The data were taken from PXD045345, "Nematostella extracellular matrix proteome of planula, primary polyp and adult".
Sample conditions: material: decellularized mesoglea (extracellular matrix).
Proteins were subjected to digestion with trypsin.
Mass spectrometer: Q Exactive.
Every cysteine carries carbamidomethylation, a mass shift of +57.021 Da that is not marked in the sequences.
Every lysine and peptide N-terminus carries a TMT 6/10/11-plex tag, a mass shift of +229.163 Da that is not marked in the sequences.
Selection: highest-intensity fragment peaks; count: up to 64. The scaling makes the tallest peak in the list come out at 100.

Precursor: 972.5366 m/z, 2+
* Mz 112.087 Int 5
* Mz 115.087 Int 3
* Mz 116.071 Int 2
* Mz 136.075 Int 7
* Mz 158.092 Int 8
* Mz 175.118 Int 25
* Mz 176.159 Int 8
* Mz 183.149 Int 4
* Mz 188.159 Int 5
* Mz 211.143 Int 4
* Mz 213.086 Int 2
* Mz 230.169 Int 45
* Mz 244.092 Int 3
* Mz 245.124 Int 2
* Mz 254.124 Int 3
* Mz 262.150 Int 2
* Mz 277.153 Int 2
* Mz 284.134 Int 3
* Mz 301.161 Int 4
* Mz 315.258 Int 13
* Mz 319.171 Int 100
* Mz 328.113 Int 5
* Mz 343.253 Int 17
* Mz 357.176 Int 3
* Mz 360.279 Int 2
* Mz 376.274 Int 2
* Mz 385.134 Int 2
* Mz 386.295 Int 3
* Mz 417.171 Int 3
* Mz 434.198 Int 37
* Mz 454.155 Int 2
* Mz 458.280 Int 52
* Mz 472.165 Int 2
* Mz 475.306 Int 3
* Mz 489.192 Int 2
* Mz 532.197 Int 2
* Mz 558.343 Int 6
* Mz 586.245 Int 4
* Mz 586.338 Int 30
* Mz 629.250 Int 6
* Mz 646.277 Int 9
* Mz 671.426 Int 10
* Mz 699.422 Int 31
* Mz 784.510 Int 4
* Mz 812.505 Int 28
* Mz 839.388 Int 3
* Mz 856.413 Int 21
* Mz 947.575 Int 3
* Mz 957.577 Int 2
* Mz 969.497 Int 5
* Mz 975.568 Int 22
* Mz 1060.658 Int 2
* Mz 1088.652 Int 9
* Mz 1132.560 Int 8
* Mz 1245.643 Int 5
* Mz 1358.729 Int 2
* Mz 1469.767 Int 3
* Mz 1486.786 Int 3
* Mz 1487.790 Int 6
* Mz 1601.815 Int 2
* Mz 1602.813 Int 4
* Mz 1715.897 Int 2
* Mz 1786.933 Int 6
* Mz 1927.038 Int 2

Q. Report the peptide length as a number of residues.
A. A total of 15 residues.

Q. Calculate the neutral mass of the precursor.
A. Computed: 1943.059 Da. Method: (m/z − 1.00728) × 2.

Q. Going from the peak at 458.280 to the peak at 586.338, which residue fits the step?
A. The two peaks differ by 128.058; this matches glutamine (Q), residue mass 128.059.

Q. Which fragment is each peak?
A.
ion	m/z
R-NH3 immonium	112.087
Y immonium	136.075
y1-NH3	158.092
y1	175.118
internal-IP-CO	183.149
internal-IP	211.143
internal-PD	213.086
whole tag	230.169
internal-DQ	244.092
y2-NH3	245.124
y2	262.150
internal-IY	277.153
y3-H2O	301.161
a1	315.258
y3	319.171
internal-PDD	328.113
b1	343.253
internal-DQL	357.176
internal-PDDG	385.134
y4-NH3	417.171
y4	434.198
b2	458.280
internal-PDDGS	472.165
y5-NH3	532.197
a3	558.343
b3	586.338
y6-NH3	629.250
y6	646.277
a4	671.426
b4	699.422
a5	784.510
b5	812.505
y8-NH3	839.388
y8	856.413
a6	947.575
y9	969.497
b6	975.568
a7	1060.658
b7	1088.652
y10	1132.560
y11	1245.643
y12	1358.729
y13-NH3	1469.767
y13	1486.786
y14	1601.815

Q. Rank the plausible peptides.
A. LDQLIYIPLPDDGSR
Match confidence: confident
Also possible: -

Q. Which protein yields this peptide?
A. vesicle-fusing ATPase (NEMVEDRAFT_v1g190325, A7SJ61), residues 634 to 648.